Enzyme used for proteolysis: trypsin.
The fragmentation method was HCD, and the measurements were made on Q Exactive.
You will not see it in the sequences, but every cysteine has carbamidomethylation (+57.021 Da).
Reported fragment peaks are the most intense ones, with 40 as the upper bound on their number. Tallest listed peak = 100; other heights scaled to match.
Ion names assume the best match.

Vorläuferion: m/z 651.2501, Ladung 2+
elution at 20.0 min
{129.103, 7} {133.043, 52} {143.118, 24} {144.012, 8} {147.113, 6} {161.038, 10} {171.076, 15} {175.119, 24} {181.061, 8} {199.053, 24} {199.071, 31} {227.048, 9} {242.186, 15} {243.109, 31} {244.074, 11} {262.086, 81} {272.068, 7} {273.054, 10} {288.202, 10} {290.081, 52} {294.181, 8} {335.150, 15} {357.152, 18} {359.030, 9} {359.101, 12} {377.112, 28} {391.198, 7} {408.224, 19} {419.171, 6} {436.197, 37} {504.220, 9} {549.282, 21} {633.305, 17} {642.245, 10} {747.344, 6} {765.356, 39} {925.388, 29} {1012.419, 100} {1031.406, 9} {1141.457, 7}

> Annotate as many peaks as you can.
y8 (1012.419), a2 (262.086), b2 (290.081), a1 (133.043), y6 (765.356), y3 (436.197), y7 (925.388), b3 (377.112), y1 (175.119), y4 (549.282), y5-NH3 (633.305), y2 (335.150), b3-H2O (359.101), precursor-H2O^2+ (642.245), b2-H2O (272.068), y9 (1141.457), y3-NH3 (419.171), y6-H2O (747.344)

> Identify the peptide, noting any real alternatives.
CESCDTLTCR - secure